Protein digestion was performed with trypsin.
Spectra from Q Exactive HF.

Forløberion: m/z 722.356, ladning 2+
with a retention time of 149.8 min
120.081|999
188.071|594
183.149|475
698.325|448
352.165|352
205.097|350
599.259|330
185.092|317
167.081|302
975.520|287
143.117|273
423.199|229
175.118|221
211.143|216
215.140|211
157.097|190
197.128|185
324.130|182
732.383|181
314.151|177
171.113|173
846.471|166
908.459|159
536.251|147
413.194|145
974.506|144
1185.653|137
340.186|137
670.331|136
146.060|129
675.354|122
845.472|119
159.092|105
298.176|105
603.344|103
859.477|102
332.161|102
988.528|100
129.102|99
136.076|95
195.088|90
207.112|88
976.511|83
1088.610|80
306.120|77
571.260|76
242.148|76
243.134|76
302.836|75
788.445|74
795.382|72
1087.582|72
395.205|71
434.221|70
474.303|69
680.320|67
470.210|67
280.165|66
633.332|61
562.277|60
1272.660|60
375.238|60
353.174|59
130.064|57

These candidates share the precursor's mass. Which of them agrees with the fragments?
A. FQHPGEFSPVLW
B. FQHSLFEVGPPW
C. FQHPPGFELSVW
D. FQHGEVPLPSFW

Answer: D
Matched fragment ions of the b and y series: 2 for A, 2 for B, 3 for C and 10 for D.

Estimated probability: 0.99
Peak assignments: 120.081 -> immonium F, 159.092 -> immonium W, 205.097 -> y1, 280.165 -> LPS-18 internal, 298.176 -> LPS internal, 306.120 -> HGE-18 internal, 314.151 -> PSF-18 internal, 324.130 -> HGE internal, 332.161 -> PSF internal, 352.165 -> y2, 413.194 -> b3, 423.199 -> HGEV internal, 470.210 -> b4, 536.251 -> y4, 571.260 -> a5, 599.259 -> b5, 670.331 -> a6, 680.320 -> b6-18, 698.325 -> b6, 795.382 -> b7, 908.459 -> b8, 974.506 -> y8